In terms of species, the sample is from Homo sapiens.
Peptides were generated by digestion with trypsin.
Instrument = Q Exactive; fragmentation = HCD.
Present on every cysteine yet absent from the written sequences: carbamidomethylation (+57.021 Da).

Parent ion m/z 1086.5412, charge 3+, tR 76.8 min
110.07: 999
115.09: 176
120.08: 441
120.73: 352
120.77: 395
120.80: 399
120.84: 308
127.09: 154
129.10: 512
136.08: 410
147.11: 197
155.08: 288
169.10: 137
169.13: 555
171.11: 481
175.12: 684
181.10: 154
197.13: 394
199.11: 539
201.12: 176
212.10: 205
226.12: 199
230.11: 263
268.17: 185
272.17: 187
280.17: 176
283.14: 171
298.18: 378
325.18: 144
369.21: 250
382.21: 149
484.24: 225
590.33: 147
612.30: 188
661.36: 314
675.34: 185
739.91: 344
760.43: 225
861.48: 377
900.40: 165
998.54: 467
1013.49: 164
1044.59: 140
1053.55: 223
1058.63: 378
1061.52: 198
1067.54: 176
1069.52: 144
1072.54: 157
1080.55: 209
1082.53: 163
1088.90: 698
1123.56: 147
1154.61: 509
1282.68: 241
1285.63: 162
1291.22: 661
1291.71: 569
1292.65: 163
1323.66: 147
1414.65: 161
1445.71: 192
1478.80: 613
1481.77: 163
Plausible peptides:
1. TPVAN(+0.98)QSSNLTATQMSFPVQGVHTVAQTVSR - 95%
Mods: deamidation on N5 | Elemental formula: C138H225N41O48S | Monoisotopic mass: 3256.6146 Da | Precursor neutral mass: 3256.602 Da
Peak identities: 110.07 -> immonium H | 120.08 -> immonium F | 169.13 -> internal PV-CO | 171.11 -> a2 | 175.12 -> y1 | 181.10 -> b2-H2O | 197.13 -> internal PV | 199.11 -> b2 | 201.12 -> internal TV | 212.10 -> internal TQ-H2O | 230.11 -> internal TQ | 268.17 -> internal PVA | 280.17 -> b3-H2O | 298.18 -> b3 | 325.18 -> internal PVQ | 369.21 -> b4 | 382.21 -> internal PVQG | 484.24 -> b5 | 590.33 -> y5 | 612.30 -> b6 | 661.36 -> y6 | 739.91 -> y14(2+) | 760.43 -> y7 | 861.48 -> y8 | 900.40 -> b9 | 998.54 -> y9 | 1013.49 -> b10 | 1072.54 -> y20(2+) | 1080.55 -> precursor-H2O(3+) | 1154.61 -> y11 | 1282.68 -> y12 | 1323.66 -> y25(2+) | 1478.80 -> y14